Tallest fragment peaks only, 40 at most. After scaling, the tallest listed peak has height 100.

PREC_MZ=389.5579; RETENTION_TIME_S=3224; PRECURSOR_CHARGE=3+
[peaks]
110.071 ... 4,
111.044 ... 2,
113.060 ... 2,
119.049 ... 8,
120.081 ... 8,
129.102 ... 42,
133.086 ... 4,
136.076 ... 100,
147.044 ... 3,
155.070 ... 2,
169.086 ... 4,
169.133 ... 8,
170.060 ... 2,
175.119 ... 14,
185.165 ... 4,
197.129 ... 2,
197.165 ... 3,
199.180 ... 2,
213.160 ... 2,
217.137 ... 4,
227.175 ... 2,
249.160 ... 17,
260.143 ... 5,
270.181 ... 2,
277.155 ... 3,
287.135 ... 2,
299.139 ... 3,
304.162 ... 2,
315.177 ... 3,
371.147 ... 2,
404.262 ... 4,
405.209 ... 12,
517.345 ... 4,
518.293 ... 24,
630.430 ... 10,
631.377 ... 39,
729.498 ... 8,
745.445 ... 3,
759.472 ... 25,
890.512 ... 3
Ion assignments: Imm-Y at 136.08, y1 at 175.12, int IL-CO at 199.18, int IL at 227.18, a2 at 249.16, int MK at 260.14, b2 at 277.16, y2-NH3 at 287.14, y2 at 304.16, y3 at 405.21, y4 at 518.29, y5 at 631.38, y6 at 759.47, y7 at 890.51
Best candidate: YLMKILTER
Estimated confidence: secure, 99%
Not ruled out: none
Mods: none
Molecular formula: C53H91N13O14S
Residues the ladder does not order: Y1-L2
Looks chimeric with: YYIVLITKR, 3+, precursor 390.24. Ions: y3 at 404.26, y4 at 517.35, y5 at 630.43, y6 at 729.50

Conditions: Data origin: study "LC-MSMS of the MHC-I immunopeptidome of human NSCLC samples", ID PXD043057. The sample is from Homo sapiens. The sample: material: lung tumor tissue; clinical group: non-small cell lung carcinoma; extract: MHC class I immunoprecipitation (W6/32), eluted peptides. The samples were not digested with a protease. The peptides were measured on orbitrap.